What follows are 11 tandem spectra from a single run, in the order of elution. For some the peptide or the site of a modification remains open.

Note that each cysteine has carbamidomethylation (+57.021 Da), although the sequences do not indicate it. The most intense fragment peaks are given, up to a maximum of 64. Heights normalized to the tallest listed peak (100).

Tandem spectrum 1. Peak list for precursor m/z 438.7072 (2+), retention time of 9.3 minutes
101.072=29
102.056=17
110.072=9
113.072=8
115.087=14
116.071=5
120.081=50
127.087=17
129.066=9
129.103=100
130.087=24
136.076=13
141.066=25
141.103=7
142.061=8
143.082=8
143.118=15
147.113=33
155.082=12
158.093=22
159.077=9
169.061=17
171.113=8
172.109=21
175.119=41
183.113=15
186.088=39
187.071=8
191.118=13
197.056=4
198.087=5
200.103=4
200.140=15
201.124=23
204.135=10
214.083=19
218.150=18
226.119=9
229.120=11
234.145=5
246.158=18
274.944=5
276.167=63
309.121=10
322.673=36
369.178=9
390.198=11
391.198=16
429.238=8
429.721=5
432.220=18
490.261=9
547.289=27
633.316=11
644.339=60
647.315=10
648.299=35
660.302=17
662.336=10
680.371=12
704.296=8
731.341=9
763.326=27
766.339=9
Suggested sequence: IDSEGEAR
Posterior probability: 80%
Observed mass: 875.400 Da
Fragment annotation: imm(E) at 102.056, y1-NH3 at 158.093, y1 at 175.119, a2 at 201.124, b2 at 229.120, y2 at 246.158, y4 at 432.220, y6 at 648.299, y7 at 763.326

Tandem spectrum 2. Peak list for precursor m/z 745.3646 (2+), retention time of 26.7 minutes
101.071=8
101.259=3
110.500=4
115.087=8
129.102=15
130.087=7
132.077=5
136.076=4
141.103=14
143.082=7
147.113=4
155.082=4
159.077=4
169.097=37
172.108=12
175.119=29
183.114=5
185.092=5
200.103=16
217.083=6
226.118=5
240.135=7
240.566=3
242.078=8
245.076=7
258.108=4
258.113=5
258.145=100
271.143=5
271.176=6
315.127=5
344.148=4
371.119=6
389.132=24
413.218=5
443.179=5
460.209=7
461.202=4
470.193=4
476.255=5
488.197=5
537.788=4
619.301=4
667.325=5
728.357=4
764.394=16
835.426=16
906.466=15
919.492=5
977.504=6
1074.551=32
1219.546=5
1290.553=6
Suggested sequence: AAGDTPAAASSSSAAVR
Posterior probability: 99%
Mods: none | Source protein: RING-type E3 ubiquitin transferase (D9Q98_007097, A0A9D4YUU5) | Observed mass: 1488.715 Da
Fragment annotation: a2 at 115.087, b2 at 143.082, a3 at 172.108, y1 at 175.119, b3 at 200.103, int(PAA) at 240.135, b4 at 315.127, y12++ at 537.788, y8 at 764.394, y9 at 835.426, y10 at 906.466, y11 at 977.504, y12 at 1074.551

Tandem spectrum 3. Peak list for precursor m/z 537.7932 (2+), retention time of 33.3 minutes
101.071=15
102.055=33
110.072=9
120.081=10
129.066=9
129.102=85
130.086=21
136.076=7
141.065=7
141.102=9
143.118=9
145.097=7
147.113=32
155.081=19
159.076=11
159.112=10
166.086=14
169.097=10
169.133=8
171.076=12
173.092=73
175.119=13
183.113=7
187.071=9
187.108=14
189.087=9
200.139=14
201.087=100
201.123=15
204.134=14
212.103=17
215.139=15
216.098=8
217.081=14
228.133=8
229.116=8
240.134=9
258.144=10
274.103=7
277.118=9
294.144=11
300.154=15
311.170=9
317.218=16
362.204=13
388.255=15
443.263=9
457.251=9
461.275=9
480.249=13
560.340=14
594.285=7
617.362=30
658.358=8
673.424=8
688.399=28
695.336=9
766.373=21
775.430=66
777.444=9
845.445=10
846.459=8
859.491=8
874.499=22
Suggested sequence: LEGTNVEKGK
Posterior probability: 70%
Observed mass: 1073.572 Da
Fragment annotation: imm(E) at 102.055, y1-H2O at 129.102, y1-NH3 at 130.086, y1 at 147.113, y2-NH3 at 187.108, y2 at 204.134, a2 at 215.139, b3 at 300.154, y4-H2O at 443.263, y4 at 461.275, y5 at 560.340, y7 at 775.430

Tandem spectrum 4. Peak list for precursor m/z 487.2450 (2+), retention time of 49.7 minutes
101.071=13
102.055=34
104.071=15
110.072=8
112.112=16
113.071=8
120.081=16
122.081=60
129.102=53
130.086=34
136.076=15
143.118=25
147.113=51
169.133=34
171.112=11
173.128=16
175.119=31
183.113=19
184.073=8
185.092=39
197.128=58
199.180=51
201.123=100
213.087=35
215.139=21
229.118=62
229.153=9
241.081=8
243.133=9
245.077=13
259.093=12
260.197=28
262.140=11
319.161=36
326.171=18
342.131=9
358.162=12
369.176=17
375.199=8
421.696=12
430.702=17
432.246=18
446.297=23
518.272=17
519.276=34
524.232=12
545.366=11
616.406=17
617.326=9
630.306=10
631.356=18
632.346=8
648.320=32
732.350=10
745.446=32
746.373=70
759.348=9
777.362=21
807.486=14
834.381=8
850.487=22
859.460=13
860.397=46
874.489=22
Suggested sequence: LDPEDKEK
Posterior probability: 70%
Observed mass: 972.475 Da
Fragment annotation: imm(E) at 102.055, y1-H2O at 129.102, y1-NH3 at 130.086, y1 at 147.113, a2 at 201.123, b2 at 229.118, b3 at 326.171, int(DPE) at 342.131, y7-H2O++ at 421.696, y7++ at 430.702, y4 at 519.276, y5-H2O at 630.306, y5 at 648.320, y7 at 860.397
Probable second peptide in the scan: VEEAVSVLK/2 at m/z 487.28, with y2 at 260.197, b3 at 358.162, y4 at 446.297, y5 at 545.366, y6 at 616.406, y7 at 745.446, y8 at 874.489

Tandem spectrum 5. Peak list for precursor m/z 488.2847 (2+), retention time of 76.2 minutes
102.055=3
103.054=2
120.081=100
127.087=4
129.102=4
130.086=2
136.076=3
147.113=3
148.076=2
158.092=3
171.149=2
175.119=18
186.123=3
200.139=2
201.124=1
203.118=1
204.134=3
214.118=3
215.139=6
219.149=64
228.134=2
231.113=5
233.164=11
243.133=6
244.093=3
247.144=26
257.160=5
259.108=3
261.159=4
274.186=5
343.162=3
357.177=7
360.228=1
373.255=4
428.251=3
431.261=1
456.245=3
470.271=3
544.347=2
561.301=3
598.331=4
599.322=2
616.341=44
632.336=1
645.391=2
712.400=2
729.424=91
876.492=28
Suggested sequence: VFLENVVR
Posterior probability: 90%
Mods: none | Source protein: Histone H4 (D9Q98_003754, A0A9D4YSM8) | Observed mass: 974.555 Da
Fragment annotation: imm(E) at 102.055, imm(F) at 120.081, y1-NH3 at 158.092, y1 at 175.119, int(NV-CO) at 186.123, int(NV) at 214.118, int(LE-CO) at 215.139, a2 at 219.149, int(FL-CO) at 233.164, int(LE) at 243.133, int(EN) at 244.093, b2 at 247.144, y2-NH3 at 257.160, int(FL) at 261.159, y2 at 274.186, int(ENV) at 343.162, int(LEN) at 357.177, b3 at 360.228, y3 at 373.255, int(LENV) at 456.245, y4-NH3 at 470.271, y5-H2O at 598.331, y5 at 616.341, y6-NH3 at 712.400, y6 at 729.424, y7 at 876.492

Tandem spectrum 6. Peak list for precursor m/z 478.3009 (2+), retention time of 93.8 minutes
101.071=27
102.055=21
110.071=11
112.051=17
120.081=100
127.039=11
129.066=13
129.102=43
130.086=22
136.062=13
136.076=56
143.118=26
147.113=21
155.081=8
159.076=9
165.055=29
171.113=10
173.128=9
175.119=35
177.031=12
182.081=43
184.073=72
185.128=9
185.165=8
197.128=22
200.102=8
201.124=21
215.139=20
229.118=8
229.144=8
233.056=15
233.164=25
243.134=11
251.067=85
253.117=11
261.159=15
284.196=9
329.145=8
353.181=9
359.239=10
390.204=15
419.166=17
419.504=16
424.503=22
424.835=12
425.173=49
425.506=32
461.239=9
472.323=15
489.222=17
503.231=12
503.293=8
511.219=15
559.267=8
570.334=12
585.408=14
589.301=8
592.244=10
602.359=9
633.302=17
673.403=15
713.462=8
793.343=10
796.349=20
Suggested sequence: EIQLLALR
Posterior probability: 80%
Observed mass: 954.587 Da
Fragment annotation: imm(Q) at 101.071, a1 at 102.055, y1 at 175.119, a2 at 215.139, b2 at 243.134, b3-H2O at 353.181, y3 at 359.239, y4 at 472.323, y5 at 585.408, y6 at 713.462

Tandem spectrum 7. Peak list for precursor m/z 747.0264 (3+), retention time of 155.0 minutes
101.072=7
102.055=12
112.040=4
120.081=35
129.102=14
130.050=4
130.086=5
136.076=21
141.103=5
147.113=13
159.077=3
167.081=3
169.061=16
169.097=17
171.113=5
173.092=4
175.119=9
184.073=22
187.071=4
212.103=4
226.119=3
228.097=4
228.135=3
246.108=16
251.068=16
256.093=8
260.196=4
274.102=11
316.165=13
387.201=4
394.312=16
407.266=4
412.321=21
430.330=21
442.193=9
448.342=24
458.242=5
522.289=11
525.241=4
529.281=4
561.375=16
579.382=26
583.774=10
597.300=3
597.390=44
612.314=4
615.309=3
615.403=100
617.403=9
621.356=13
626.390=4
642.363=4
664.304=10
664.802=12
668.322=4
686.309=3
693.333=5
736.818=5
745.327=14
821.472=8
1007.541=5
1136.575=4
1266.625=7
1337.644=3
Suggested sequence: [Acetyl]-SGSPAFAAATAEEDASLVDFIK
Posterior probability: 99%
Mods: acetylation on the N-terminus | Source protein: Stage V sporulation protein S (D9Q98_009583, A0A9D4TFE0) | Observed mass: 2238.057 Da
Fragment annotation: a1 at 102.055, imm(F) at 120.081, y1-H2O at 129.102, b1 at 130.050, y1-NH3 at 130.086, y1 at 147.113, a2 at 159.077, b2-H2O at 169.061, b2 at 187.071, a3 at 246.108, b3-H2O at 256.093, y2 at 260.196, b3 at 274.102, int(PAF) at 316.165, int(PAFA) at 387.201, y3 at 407.266, b5 at 442.193, int(PAFAA) at 458.242, y4 at 522.289, y5 at 621.356, y7 at 821.472, y9 at 1007.541, y10 at 1136.575

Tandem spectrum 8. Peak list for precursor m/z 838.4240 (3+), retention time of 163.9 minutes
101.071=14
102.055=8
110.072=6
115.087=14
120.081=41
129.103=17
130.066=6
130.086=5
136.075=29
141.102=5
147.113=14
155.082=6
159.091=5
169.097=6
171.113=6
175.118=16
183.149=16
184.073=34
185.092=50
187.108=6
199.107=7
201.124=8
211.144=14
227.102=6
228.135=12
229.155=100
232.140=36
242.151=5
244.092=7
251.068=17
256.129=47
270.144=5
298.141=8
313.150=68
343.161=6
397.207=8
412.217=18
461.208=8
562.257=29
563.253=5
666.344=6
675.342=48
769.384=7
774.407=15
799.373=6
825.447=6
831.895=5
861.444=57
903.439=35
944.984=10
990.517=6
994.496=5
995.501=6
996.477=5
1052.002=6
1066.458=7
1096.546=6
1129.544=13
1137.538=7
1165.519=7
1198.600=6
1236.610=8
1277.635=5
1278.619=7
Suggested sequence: [Acetyl]-AAAGVDVGLGHFVDTTVSVITNDGR
Posterior probability: 99%
Mods: acetylation on the N-terminus | Source protein: U6 snRNA-associated Sm-like protein LSm8 (LSM8, A0A9D4TLZ3) | Observed mass: 2512.250 Da
Fragment annotation: imm(H) at 110.072, imm(F) at 120.081, int(VS-H2O) at 169.097, int(GL) at 171.113, y1 at 175.118, b2 at 185.092, int(VS) at 187.108, int(TV) at 201.124, a3 at 228.135, y2 at 232.140, b3 at 256.129, b4 at 313.150, int(AGVD) at 343.161, b5 at 412.217, y4 at 461.208, y5 at 562.257, y6 at 675.342, y7 at 774.407, y8 at 861.444, y12 at 1277.635

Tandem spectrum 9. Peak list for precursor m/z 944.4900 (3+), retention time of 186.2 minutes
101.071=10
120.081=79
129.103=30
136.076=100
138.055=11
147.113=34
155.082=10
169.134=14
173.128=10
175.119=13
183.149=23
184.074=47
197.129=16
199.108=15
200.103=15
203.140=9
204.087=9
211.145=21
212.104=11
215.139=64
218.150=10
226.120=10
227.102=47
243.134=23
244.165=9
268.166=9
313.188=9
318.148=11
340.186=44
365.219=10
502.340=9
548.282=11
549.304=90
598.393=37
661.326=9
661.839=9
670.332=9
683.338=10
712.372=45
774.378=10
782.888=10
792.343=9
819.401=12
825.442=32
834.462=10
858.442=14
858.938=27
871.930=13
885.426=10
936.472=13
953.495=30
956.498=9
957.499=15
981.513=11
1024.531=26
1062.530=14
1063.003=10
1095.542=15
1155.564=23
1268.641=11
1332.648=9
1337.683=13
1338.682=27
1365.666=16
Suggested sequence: EIPLPHEFLFNPELMAQLYPSFAK
Posterior probability: 99%
Mods: none | Source protein: Photosystem I P700 chlorophyll a apoprotein A1 (psaA, P56341) | Observed mass: 2830.448 Da
Fragment annotation: imm(Q) at 101.071, imm(F) at 120.081, y1-H2O at 129.103, imm(Y) at 136.076, y1 at 147.113, int(IP-CO) at 183.149, int(PE-CO) at 199.108, int(AQ) at 200.103, int(IP) at 211.145, int(NP) at 212.104, a2 at 215.139, y2 at 218.150, int(PE) at 227.102, b2 at 243.134, int(AQL) at 313.188, b3 at 340.186, y3 at 365.219, y5 at 549.304, y6 at 712.372, y7 at 825.442, y8-NH3 at 936.472, y8 at 953.495, y9 at 1024.531, y10 at 1155.564, b11 at 1337.683

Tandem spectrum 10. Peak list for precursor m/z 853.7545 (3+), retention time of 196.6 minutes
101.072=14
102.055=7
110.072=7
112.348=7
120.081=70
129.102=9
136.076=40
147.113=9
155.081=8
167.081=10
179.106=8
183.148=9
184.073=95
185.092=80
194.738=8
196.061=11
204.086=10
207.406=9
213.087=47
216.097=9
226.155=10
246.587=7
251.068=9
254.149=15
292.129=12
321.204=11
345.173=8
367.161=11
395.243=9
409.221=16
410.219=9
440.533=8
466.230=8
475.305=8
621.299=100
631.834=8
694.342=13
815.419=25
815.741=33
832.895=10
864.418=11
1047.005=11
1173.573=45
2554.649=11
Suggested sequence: unassigned
Observed mass: 2558.242 Da

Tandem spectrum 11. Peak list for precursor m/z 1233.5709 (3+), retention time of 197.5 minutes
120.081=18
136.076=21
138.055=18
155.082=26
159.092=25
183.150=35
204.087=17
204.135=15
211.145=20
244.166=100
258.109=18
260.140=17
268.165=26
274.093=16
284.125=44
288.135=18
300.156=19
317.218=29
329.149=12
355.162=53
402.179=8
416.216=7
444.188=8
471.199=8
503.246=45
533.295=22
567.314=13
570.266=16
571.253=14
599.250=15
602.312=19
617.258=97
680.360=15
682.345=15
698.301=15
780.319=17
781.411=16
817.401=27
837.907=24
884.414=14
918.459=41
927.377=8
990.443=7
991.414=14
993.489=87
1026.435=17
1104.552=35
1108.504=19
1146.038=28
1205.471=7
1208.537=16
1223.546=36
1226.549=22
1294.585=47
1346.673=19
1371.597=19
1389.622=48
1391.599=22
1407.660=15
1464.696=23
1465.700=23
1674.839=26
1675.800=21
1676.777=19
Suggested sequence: not identified
Observed mass: 3697.691 Da
Several fragments fit a peptide of similar m/z: TWNSVDDFQEGEEWQEALDALESVTSQVSGDPK/3 at m/z 1232.89, with y2 at 244.166, b2 at 288.135, b3 at 402.179, y4 at 416.216, y5 at 503.246, y6 at 602.312, y8 at 817.401, y9 at 918.459, y11 at 1104.552, y13 at 1346.673

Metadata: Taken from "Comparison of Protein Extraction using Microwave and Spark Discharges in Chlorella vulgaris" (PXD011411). Origin (species): Chlorella vulgaris. Pellets bead-homogenised in TRIS/NaCl/TCEP buffer with CHAPS rinse; acetone precipitation, TCEP reduction, iodoacetamide alkylation, trypsin digestion, C18 stage-tip desalting; nano-LC reversed-phase C18 245 min gradient on Q Exactive, DDA Top10 HCD, label-free. Sample conditions: material: whole cells; treatment: spark discharge; extract: pellet; time: directly processed. Cleaved with trypsin. The mass spectrometer used was Q Exactive, with HCD as the fragmentation method.